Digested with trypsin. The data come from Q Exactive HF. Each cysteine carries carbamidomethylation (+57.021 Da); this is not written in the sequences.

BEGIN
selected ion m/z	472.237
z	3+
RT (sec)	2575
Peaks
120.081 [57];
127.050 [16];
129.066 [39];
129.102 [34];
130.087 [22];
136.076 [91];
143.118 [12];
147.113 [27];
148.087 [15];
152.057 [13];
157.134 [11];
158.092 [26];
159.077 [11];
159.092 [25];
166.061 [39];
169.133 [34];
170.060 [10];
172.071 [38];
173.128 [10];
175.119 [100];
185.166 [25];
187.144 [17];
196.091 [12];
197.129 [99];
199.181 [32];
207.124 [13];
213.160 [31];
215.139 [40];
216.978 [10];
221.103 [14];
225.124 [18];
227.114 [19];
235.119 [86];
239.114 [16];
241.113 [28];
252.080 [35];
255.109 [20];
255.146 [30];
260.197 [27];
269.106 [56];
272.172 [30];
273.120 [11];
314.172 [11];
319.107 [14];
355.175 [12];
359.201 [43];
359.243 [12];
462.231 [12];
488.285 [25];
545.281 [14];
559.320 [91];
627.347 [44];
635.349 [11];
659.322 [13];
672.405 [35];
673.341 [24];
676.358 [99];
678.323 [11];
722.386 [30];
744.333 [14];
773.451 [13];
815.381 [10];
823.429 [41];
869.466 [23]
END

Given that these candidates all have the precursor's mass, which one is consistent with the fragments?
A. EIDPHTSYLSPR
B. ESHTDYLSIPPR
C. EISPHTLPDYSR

A
How many b and y ions does each candidate match? 6 for A, 2 for B and 1 for C.

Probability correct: 0.99
Ion assignments: 136.08 = Y immonium, 158.09 = y1-NH3, 175.12 = y1, 215.14 = a2, 225.12 = b2-H2O, 255.15 = y2-NH3, 272.17 = y2, 359.20 = y3, 635.35 = y5, 722.39 = y6, 823.43 = y7